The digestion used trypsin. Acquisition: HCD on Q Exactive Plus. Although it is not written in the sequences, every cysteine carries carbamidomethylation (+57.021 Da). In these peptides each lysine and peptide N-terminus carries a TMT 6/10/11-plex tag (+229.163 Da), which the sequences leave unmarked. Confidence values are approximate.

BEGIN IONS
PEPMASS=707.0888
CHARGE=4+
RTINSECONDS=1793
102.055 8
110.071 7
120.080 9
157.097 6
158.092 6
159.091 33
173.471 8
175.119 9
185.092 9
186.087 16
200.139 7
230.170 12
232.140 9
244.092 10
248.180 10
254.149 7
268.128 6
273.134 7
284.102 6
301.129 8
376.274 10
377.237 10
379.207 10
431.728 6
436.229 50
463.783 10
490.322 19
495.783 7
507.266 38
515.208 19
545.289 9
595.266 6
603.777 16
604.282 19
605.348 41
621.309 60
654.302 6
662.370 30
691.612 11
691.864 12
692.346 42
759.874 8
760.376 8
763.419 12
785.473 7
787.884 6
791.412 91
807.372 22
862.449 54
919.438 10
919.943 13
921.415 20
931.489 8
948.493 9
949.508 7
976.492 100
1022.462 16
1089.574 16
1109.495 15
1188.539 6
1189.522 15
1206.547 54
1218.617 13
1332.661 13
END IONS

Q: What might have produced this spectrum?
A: FIN(deam)GEANIENWTPSTNDANAGFGR (prob. 0.99)

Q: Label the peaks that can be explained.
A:
976.492 → b7
791.412 → b5
621.309 → y6
862.449 → b6
1206.547 → y12
436.229 → y4
692.346 → y7
605.348 → b3
507.266 → y5
159.091 → immonium W
662.370 → b4
807.372 → y8
921.415 → y9
490.322 → b2
515.208 → int PSTND
604.282 → y6-NH3
1022.462 → y10
1089.574 → b8
603.777 → y12++
186.087 → int AN
1189.522 → y12-NH3
1109.495 → y11
1332.661 → b10
1218.617 → b9
763.419 → a5
230.170 → cleaved tag
377.237 → b1
379.207 → y3
244.092 → int EN
120.080 → immonium F
948.493 → a7
232.140 → y2
185.092 → int PS
175.119 → y1
301.129 → int NW
102.055 → immonium E
273.134 → int NW-CO
157.097 → int PS-CO
654.302 → y13++
1188.539 → y12-H2O
595.266 → y12-NH3++
158.092 → y1-NH3

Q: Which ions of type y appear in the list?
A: y1, y2, y3, y4, y5, y6, y7, y8, y9, y10, y11, y12 and y13.

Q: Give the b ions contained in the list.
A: b1, b2, b3, b4, b5, b6, b7, b8, b9 and b10.

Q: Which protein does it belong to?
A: Glucanase (CTHT_0031000, G0S477, Chaetomium thermophilum), residues 201 to 224.

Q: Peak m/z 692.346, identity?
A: The m/z 692.346 peak is y7, meaning the last 7 residues (ANAGFGR), charge 1+.